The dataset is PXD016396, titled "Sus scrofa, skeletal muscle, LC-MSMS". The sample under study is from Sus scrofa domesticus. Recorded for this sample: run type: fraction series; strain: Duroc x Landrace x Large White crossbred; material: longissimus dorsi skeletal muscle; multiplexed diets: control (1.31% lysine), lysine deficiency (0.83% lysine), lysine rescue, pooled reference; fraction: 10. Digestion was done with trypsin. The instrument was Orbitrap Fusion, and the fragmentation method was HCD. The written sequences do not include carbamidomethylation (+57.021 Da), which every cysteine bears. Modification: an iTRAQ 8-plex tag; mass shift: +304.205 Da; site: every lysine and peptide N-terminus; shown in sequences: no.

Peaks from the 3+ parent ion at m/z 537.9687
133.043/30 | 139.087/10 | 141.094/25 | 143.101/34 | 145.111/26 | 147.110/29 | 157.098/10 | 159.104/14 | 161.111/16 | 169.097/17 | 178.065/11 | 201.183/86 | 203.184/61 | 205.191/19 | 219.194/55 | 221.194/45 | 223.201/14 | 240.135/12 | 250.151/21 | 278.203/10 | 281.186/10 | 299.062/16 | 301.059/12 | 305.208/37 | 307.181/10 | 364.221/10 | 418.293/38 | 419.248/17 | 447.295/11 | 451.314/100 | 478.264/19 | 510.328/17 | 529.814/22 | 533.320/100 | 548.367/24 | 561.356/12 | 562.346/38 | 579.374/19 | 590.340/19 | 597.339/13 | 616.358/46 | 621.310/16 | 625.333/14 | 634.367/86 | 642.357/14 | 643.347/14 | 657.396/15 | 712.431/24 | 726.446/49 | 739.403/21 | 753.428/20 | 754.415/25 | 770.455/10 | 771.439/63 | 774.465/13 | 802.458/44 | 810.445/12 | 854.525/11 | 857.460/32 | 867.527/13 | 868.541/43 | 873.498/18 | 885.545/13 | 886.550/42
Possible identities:
1. LDTPAACQK, probability 99%
Modifications: only the fixed ones | Molecular formula: C55[13C]14H118N18[15N]2O21S | Calculated mass: 1610.8912 Da | Precursor error: -4.3 ppm | Cleavages seen: 7 of 8 | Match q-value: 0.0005 | Precursor neutral mass: 1610.884 Da | Specificity: one end was not made by the enzyme | Residues the ladder does not order: P4-A5
Explained peaks:
133.043/30 imm. C(cam) | 139.087/10 n/a | 141.094/25 n/a | 143.101/34 n/a | 145.111/26 n/a | 147.110/29 n/a | 157.098/10 n/a | 159.104/14 n/a | 161.111/16 n/a | 169.097/17 n/a | 178.065/11 n/a | 201.183/86 n/a | 203.184/61 n/a | 205.191/19 n/a | 219.194/55 n/a | 221.194/45 n/a | 223.201/14 n/a | 240.135/12 int. PAA | 250.151/21 n/a | 278.203/10 n/a | 281.186/10 n/a | 299.062/16 n/a | 301.059/12 n/a | 305.208/37 tag ion | 307.181/10 n/a | 364.221/10 n/a | 418.293/38 b1 | 419.248/17 n/a | 447.295/11 n/a | 451.314/100 y1 | 478.264/19 n/a | 510.328/17 n/a | 529.814/22 n/a | 533.320/100 b2 | 548.367/24 n/a | 561.356/12 n/a | 562.346/38 y2-NH3 | 579.374/19 y2 | 590.340/19 n/a | 597.339/13 n/a | 616.358/46 b3-H2O | 621.310/16 n/a | 625.333/14 n/a | 634.367/86 b3 | 642.357/14 n/a | 643.347/14 n/a | 657.396/15 n/a | 712.431/24 n/a | 726.446/49 n/a | 739.403/21 y3 | 753.428/20 n/a | 754.415/25 n/a | 770.455/10 n/a | 771.439/63 n/a | 774.465/13 a5 | 802.458/44 b5 | 810.445/12 y4 | 854.525/11 n/a | 857.460/32 n/a | 867.527/13 n/a | 868.541/43 n/a | 873.498/18 b6 | 885.545/13 n/a | 886.550/42 n/a